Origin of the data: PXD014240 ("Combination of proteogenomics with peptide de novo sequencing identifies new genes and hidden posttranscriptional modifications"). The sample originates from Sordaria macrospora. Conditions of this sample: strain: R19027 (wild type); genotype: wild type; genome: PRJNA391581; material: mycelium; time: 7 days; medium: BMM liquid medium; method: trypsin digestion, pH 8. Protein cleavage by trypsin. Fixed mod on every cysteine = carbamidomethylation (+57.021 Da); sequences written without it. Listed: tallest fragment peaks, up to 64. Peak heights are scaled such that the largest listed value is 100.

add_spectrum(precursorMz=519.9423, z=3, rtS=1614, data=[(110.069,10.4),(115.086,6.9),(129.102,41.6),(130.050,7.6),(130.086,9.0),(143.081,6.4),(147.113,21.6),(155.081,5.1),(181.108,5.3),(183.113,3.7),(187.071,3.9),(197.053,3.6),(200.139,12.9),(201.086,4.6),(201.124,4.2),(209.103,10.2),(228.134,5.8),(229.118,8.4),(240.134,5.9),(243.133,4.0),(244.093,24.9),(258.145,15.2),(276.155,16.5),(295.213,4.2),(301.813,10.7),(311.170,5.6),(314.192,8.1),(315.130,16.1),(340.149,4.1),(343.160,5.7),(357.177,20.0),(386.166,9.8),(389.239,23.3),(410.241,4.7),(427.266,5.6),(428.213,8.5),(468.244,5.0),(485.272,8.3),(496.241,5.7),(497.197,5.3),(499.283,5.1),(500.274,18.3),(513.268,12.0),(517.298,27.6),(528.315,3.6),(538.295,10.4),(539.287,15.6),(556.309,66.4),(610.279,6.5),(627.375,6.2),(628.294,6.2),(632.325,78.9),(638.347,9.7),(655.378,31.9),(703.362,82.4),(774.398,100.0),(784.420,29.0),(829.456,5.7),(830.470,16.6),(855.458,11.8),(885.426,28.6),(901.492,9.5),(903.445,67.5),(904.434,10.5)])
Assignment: AKLNEVEAADQLEK 0.99
Mods: none
Elemental formula: C66H112N18O25
Calculated monoisotopic mass: 1556.8046 Da
Mass error: +0.3 ppm
Intensity explained: 84%
Cleavages seen: 11 of 13
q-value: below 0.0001
From protein: Probable Xaa-Pro aminopeptidase P (SMACR_08089, A0A8S8ZKU6)
Residues: 422-435
Measured neutral mass: 1556.805 Da
Fragment ions:
774.40 → y7
703.36 → y6
632.33 → y5
903.45 → y8
556.31 → b5
129.10 → y1-H2O
655.38 → b6
784.42 → b7
885.43 → y8-H2O
517.30 → y4
244.09 → internal NE
389.24 → y3
147.11 → y1
357.18 → internal LNE
500.27 → y4-NH3
276.16 → y2
315.13 → internal ADQ
539.29 → b5-NH3
258.15 → y2-H2O
200.14 → b2
855.46 → b8
538.30 → b5-H2O
386.17 → internal AADQ
638.35 → b6-NH3
130.09 → y1-NH3
428.21 → internal ADQL
229.12 → internal EV
485.27 → internal KLNE
115.09 → internal AA-CO
143.08 → internal AA
228.13 → internal LN
343.16 → internal NEV
427.27 → b4
499.28 → y4-H2O
410.24 → b4-NH3
201.09 → internal EA
295.21 → b3-H2O
201.12 → internal EV-CO
243.13 → internal LE
187.07 → internal AD
183.11 → b2-NH3
528.32 → a5